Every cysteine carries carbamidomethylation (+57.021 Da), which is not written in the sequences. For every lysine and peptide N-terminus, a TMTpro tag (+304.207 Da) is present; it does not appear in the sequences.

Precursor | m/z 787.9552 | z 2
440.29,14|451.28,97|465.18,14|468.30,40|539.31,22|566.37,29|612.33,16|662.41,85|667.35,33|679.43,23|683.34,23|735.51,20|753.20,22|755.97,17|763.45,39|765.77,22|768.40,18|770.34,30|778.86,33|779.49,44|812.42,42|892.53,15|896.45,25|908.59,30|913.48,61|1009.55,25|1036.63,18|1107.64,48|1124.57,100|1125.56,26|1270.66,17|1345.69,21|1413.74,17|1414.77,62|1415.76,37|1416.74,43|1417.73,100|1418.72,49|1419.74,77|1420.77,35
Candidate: YAQTQLDK
Match probability: 99%
PTMs: only the fixed ones | Monoisotopic mass: 1573.8961 Da | Share of listed intensity explained: 45% | Bond coverage: 7 of 7 | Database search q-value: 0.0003 | Protein's organism: Homo sapiens | Residues whose order the peaks leave open: none
Peak assignments: 440.29 a1; 451.28 y1; 468.30 b1; 539.31 b2; 566.37 y2; 662.41 y3-NH3; 667.35 b3; 679.43 y3; 768.40 b4; 778.86 p-H2O^2; 896.45 b5; 908.59 y5; 1009.55 b6; 1036.63 y6; 1107.64 y7; 1124.57 b7; 1125.56 b7 isotope

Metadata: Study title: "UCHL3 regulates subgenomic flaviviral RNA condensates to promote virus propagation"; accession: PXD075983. The sample analysed here came from Homo sapiens. The sample: strain: HEK293; material: streptavidin pulldown of cell lysate; extract: biotinylated proteins (BASU proximity labelling, streptavidin enrichment); mixed conditions: ZIKV sfRNA-BoxB or control RNA motif, Zika virus or mock infection. The digesting enzyme was trypsin. Tandem mass spectra were obtained on Q Exactive HF by means of CID fragmentation. Fragment masses are of low resolution, good to about 0.5 m/z.